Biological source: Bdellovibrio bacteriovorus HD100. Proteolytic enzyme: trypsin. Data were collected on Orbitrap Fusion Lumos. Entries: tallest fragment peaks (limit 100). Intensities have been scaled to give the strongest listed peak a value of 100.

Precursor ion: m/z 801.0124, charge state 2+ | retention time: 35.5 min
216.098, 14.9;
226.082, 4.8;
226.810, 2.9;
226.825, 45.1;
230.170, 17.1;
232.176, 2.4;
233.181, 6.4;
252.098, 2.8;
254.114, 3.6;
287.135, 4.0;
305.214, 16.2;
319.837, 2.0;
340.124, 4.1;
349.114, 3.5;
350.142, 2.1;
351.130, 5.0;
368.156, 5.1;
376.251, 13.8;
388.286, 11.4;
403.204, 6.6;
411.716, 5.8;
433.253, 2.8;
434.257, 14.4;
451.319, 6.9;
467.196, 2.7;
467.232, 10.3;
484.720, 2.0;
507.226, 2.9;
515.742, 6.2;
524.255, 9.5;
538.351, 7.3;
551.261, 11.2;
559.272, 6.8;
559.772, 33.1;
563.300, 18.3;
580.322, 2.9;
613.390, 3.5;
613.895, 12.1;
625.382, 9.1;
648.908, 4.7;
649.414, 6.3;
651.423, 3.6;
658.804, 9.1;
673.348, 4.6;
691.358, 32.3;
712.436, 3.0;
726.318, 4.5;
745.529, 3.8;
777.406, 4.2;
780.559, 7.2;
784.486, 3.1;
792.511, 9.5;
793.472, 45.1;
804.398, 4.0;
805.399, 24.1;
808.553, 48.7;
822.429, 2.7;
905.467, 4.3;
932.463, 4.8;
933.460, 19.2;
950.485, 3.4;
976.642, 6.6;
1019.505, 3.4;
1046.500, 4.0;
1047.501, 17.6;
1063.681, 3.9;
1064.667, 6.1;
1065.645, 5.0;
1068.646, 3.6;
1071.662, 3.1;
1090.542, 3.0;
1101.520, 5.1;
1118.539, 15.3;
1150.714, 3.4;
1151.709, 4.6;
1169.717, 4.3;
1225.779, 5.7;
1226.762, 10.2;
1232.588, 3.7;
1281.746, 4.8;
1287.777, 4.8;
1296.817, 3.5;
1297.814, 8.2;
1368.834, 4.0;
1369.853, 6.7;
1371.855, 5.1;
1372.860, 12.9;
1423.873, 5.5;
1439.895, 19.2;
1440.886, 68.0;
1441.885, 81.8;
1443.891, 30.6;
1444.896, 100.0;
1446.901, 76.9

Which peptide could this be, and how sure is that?
[TMTpro]-AK[TMTpro]PASSK[TMTpro], very likely

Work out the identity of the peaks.
  305.214 cleaved tag
  376.251 b1
  451.319 y1
  538.351 y2
  613.390 y6^2+
  625.382 y3
  780.559 a2
  793.472 y5
  808.553 b2
  976.642 b4
  1063.681 b5
  1150.714 b6
  1151.709 b6 isotope
  1225.779 y6

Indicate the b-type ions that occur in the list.
b1, b2, b4, b5 and b6.

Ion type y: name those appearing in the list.
y1, y2, y3, y5 and y6.

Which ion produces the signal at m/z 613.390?
mz=613.390; ion=y6^2+; description=the last 6 residues (KPASSK), charge 2+